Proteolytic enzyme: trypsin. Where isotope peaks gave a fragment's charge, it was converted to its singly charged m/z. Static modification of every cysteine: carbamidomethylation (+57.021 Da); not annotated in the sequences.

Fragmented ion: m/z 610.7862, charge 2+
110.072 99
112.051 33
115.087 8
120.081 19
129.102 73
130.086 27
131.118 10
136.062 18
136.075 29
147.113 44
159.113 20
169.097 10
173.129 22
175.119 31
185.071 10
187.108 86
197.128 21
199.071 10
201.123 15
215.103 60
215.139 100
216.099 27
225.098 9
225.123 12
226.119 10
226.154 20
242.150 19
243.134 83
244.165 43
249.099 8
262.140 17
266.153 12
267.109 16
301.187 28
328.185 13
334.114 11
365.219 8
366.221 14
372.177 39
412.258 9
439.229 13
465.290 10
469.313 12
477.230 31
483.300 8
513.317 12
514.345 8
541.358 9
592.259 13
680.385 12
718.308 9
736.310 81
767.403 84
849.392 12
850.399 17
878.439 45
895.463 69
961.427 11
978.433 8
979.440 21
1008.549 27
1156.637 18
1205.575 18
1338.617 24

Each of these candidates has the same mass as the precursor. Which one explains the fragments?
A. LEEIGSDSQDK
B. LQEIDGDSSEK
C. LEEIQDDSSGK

A fits best. The b and y ions that match come to 9 for A, 3 for B and 6 for C.

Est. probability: 0.99
Ion assignments: 215.139 = a2, 243.134 = b2, 736.310 = y7, 129.102 = y1-H2O, 147.113 = y1, 372.177 = b3, 477.230 = y4, 130.086 = y1-NH3, 262.140 = y2, 592.259 = y5, 849.392 = y8, 225.123 = b2-H2O, 978.433 = y9